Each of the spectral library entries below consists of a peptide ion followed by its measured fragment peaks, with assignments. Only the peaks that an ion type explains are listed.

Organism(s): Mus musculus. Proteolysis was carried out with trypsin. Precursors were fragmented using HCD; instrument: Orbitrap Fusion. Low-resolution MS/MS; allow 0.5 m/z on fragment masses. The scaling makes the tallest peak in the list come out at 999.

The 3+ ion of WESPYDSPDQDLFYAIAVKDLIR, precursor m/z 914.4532
136.12 324 imm. Y
159.04 485 imm. W
175.14 153 y1
316.09 474 b2
403.18 215 b3
516.33 172 y4
743.45 253 y6
744.57 148 y6 isotope
780.67 633 y20 3+
814.60 346 y7
833.01 257 y14 2+
927.68 280 y8
939.17 998 y16 2+
982.58 567 y17 2+
998.76 421 y9
1040.09 436 y18 2+
1121.69 440 y19 2+
1161.81 296 y10
1170.30 999 y20 2+
1213.76 480 y21 2+
1308.80 332 y11
1309.77 187 y11 isotope
Confidence: 0.99

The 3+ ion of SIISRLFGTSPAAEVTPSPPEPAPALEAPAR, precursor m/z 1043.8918
201.05 46 b2
343.18 29 y3
414.25 47 y4
651.49 48 b13 2+
656.36 30 y6
658.57 999 y13 2+
702.06 34 y14 2+
715.85 40 b14 2+
750.68 301 y15 2+
765.62 52 b15 2+
801.15 131 y16 2+
816.11 161 b16 2+
817.51 75 b7
975.58 74 b9
976.55 44 b9 isotope
992.53 103 y10
993.57 67 y10 isotope
1062.58 92 b10
1063.60 67 b10 isotope
1153.80 33 b23 2+
1218.69 66 y12
1301.62 77 b13
1302.69 33 b13 isotope
1315.67 135 y13
1316.66 103 y13 isotope
1402.62 32 y14
1430.70 53 b14
1431.76 38 b14 isotope
1499.74 173 y15
1500.80 154 y15 isotope
1529.72 34 b15
1630.83 82 b16
Confidence: 0.99

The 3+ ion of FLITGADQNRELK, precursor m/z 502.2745
129.08 999 y1-H2O
233.11 674 a2
260.26 245 y2
452.20 232 y7 2+
566.39 782 y10 2+
623.00 517 y11 2+
659.33 521 y5
660.40 294 y5 isotope
787.47 247 y6
902.44 96 y7
1013.46 78 y9-NH3
1030.56 143 y9
1031.51 68 y9 isotope
1113.57 25 y10-H2O
1114.68 34 y10-NH3
1131.65 126 y10
1132.51 89 y10 isotope
Confidence: 0.99